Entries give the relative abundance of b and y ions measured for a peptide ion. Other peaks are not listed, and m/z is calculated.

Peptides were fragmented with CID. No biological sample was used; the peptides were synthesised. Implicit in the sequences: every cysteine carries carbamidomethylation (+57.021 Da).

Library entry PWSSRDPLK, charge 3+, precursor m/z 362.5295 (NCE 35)
147.113	28 y1
179.128	1 y3^2+
236.642	1 y4^2+
260.197	5 y2
284.139	33 b2
307.656	6 b5^2+
314.692	1 y5^2+
357.250	100 y3
358.208	4 y6^2+
365.169	1 b6^2+
371.171	1 b3
401.725	41 y7^2+
413.696	13 b7^2+
470.238	41 b8^2+
472.277	1 y4
494.764	44 y8^2+
614.305	2 b5
628.378	2 y5
715.410	1 y6
729.331	3 b6
802.442	1 y7
826.384	2 b7

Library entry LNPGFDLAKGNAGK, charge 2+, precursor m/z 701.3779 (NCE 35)
204.134	1 y2
228.134	1 b2
275.171	1 y3
323.188	1 y7^2+
325.187	1 b3
382.208	1 b4
389.214	1 y4
437.243	1 y9^2+
446.236	3 y5
507.274	1 b10^2+
510.777	1 y10^2+
529.277	1 b5
539.288	1 y11^2+
564.296	1 b11^2+
574.331	2 y6
587.814	100 y12^2+
599.814	1 b12^2+
628.325	1 b13^2+
644.836	18 y13^2+
757.388	1 b7
758.452	3 y8
828.425	1 b8
873.479	4 y9
956.520	1 b9
1013.541	1 b10
1020.547	1 y10
1077.569	1 y11
1127.584	1 b11
1174.621	9 y12
1198.621	1 b12
1255.643	1 b13
1288.664	1 y13

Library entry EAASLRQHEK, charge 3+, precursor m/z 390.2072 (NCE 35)
147.113	4 y1
201.087	1 b2
207.111	1 y3^2+
272.124	1 b3
276.155	2 y2
349.191	2 y5^2+
359.156	5 b4
378.704	100 b7^2+
413.214	1 y3
447.233	2 b8^2+
449.249	1 y7^2+
472.240	1 b5
484.767	2 y8^2+
511.754	13 b9^2+
520.286	76 y9^2+
541.273	2 y4
628.341	1 b6
697.374	1 y5
810.458	1 y6
897.490	1 y7
968.527	1 y8

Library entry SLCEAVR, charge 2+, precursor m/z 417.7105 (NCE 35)
175.119	27 y1
201.123	34 b2
274.187	13 y2
317.652	55 y5^2+
345.224	10 y3
361.154	14 b3
374.195	6 y6^2+
474.267	28 y4
490.197	3 b4
561.234	10 b5
634.298	100 y5
660.302	11 b6
747.382	1 y6

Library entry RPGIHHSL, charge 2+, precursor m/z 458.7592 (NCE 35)
132.102	1 y1
219.134	9 y2
247.130	1 y4^2+
254.161	12 b2
281.166	1 b5^2+
303.672	2 y5^2+
311.183	1 b3
349.696	53 b6^2+
356.193	23 y3
380.709	7 y7^2+
393.212	100 b7^2+
424.267	16 b4
493.252	6 y4
561.326	52 b5
606.336	1 y5
663.357	8 y6
698.385	16 b6
760.410	3 y7
785.417	1 b7

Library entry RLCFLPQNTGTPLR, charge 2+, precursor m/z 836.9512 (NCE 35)
270.192	4 b2
288.203	6 y2
385.256	18 y3
430.223	7 b3
458.247	3 b7^2+
486.303	8 y4
492.267	8 y9^2+
515.269	6 b8^2+
543.325	17 y5
577.292	23 b4
594.303	5 b10^2+
622.343	6 y11^2+
644.373	17 y6
644.827	17 b11^2+
690.376	100 b5
693.353	7 b12^2+
702.359	4 y12^2+
749.895	9 b13^2+
758.416	19 y7
758.901	19 y13^2+
787.428	14 b6
886.474	4 y8
915.487	20 b7
983.527	96 y9
1029.530	21 b8
1096.611	29 y10
1130.578	12 b9
1187.599	13 b10
1243.679	20 y11
1288.647	66 b11
1385.699	5 b12
1403.710	25 y12
1498.783	37 b13
1516.794	28 y13

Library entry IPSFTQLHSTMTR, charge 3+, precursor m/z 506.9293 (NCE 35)
175.119	1 y1
204.107	1 y3^2+
211.144	7 b2
276.167	2 y2
298.147	1 y5^2+
298.176	1 b3
366.677	3 y6^2+
407.207	3 y3
423.219	2 y7^2+
445.245	1 b4
462.751	20 b8^2+
487.248	1 y8^2+
537.772	11 y9^2+
546.292	1 b5
556.790	3 b10^2+
595.287	9 y5
611.306	9 y10^2+
622.311	4 b11^2+
654.822	88 y11^2+
672.834	3 b12^2+
674.351	3 b6
703.348	100 y12^2+
732.346	7 y6
787.435	1 b7
845.430	1 y7
973.488	1 y8

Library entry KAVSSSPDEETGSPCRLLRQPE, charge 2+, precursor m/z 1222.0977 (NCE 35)
373.172	1 y3
386.240	2 b4
473.272	3 b5
529.273	8 y4
560.304	10 b6
566.262	1 b11^2+
638.289	1 b13^2+
642.357	9 y5
656.843	3 y11^2+
657.357	2 b7
707.367	13 y12^2+
755.441	17 y6
772.384	83 b8
836.410	100 y14^2+
901.423	15 b17^2+
901.426	15 b9
911.542	6 y7
942.449	25 y16^2+
957.965	4 b18^2+
985.965	16 y17^2+
1029.481	14 y18^2+
1030.469	21 b10
1036.016	52 b19^2+
1071.573	2 y8
1072.997	17 y19^2+
1100.045	53 b20^2+
1122.532	17 y20^2+
1131.516	6 b11
1148.571	35 b21^2+
1158.050	77 y21^2+
1168.625	15 y9
1188.538	6 b12
1255.658	6 y10
1275.570	8 b13
1312.679	7 y11
1372.623	3 b14
1413.727	27 y12
1532.653	2 b15
1542.769	26 y13
1671.812	78 y14
1688.754	5 b16
1786.839	2 y15
1801.839	3 b17
1883.892	3 y16
1914.923	3 b18
1970.924	1 y17

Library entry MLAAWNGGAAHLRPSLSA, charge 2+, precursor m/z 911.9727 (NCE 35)
290.171	1 y3
316.169	11 b3
377.203	1 y4
387.206	5 b4
474.256	32 y5
476.272	1 y9^2+
540.301	12 y11^2+
568.812	5 y12^2+
573.285	8 b5
597.298	8 b12^2+
625.834	11 y13^2+
630.357	74 y6
675.348	17 b13^2+
687.328	9 b6
718.873	30 y14^2+
723.875	3 b14^2+
743.441	64 y7
744.350	14 b7
754.392	44 y15^2+
767.391	16 b15^2+
789.910	60 y16^2+
801.371	6 b8
823.933	48 b16^2+
846.452	11 y17^2+
867.449	49 b17^2+
872.408	7 b9
880.500	84 y8
943.445	6 b10
951.537	61 y9
1022.574	20 y10
1079.596	33 y11
1080.504	52 b11
1136.617	98 y12
1193.588	60 b12
1250.660	100 y13
1349.690	90 b13
1436.739	43 y14
1507.776	10 y15
1533.774	1 b15
1578.814	7 y16
1646.858	1 b16
1691.898	1 y17